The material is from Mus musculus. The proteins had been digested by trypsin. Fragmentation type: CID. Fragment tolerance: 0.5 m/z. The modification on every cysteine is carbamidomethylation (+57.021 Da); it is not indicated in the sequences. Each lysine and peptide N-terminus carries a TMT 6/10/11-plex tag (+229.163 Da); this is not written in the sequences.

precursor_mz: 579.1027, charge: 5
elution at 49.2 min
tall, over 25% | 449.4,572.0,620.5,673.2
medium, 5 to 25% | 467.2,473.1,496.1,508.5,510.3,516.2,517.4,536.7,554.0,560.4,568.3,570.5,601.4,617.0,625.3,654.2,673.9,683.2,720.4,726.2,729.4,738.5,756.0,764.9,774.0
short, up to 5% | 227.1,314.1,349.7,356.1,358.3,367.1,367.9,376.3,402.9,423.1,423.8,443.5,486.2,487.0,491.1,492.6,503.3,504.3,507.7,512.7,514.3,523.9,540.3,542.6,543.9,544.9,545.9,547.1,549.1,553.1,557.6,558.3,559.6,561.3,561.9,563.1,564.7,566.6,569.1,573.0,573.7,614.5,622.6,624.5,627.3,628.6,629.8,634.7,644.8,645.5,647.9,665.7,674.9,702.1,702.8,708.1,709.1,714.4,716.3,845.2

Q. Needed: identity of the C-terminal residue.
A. Lysine (K)

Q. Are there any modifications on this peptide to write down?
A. None.

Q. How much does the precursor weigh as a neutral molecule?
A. The neutral mass is 2890.477 Da, from (m/z − 1.00728) × 5.

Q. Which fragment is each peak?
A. 376.3 [y1], 467.2 [y4++ or b8++], 496.1 [y5++], 554.0 [y12+++], 558.3 [b4], 601.4 [y14+++], 620.5 [y15+++], 654.2 [y16+++], 683.2 [y17+++], 716.3 [b6], 738.5 [b15++], 764.9 [b16-H2O++], 774.0 [b16++]

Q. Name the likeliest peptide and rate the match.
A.
  AGEASAESTGAADGAAPEEGEAKK | 99%

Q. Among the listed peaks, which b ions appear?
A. b4, b6, b15 and b16.

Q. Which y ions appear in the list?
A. y1, y5, y12, y14, y15, y16 and y17.

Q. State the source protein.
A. Brain acid soluble protein 1 (Basp1, Q91XV3), residues 124 to 147.

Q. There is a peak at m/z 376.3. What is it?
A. Peak m/z 376.3 -> y1: the last residue (K), charge 1+.